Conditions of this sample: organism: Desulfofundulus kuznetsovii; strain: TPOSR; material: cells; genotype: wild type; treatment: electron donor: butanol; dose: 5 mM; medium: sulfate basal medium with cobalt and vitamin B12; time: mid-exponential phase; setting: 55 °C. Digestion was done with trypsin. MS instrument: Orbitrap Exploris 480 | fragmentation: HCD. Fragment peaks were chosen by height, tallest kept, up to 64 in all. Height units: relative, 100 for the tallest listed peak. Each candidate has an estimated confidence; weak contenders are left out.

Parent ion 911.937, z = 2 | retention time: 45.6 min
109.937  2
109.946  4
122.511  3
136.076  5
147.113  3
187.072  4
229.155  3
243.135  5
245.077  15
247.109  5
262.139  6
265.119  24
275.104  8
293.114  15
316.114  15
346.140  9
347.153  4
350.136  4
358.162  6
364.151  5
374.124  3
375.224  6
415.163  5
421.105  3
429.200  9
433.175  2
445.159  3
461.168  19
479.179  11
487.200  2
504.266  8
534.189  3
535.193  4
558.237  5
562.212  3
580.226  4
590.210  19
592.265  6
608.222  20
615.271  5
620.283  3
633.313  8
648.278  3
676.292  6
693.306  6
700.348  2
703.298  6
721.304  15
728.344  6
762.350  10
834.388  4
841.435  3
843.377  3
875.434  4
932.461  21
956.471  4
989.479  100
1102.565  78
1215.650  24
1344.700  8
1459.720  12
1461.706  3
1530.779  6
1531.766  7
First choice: EYADEILGGLEEELDK (very strong, 99%)
Modifications: none
Chemical formula: C79H123N17O32
Monoisotopic mass: 1821.8520 Da
Matched intensity: 82%
Precursor neutral mass: 1821.859 Da
Order not fixed by the main ion series: E1-Y2
Fragment matches: 136.076 = Y immonium; 147.113 = y1; 187.072 = AD internal; 243.135 = EI internal; 245.077 = DE internal; 262.139 = y2; 265.119 = a2; 275.104 = b2-H2O; 293.114 = b2; 316.114 = ADE internal; 346.140 = b3-H2O; 350.136 = YAD internal; 358.162 = DEI internal; 364.151 = b3; 375.224 = y3; 429.200 = ADEI internal; 461.168 = b4-H2O; 479.179 = b4; 487.200 = EELD internal; 504.266 = y4; 580.226 = a5; 590.210 = b5-H2O; 608.222 = b5; 633.313 = y5; 693.306 = a6; 703.298 = b6-H2O; 721.304 = b6; 762.350 = y6; 834.388 = b7; 875.434 = y7; 932.461 = y8; 989.479 = y9; 1102.565 = y10; 1215.650 = y11; 1344.700 = y12; 1459.720 = y13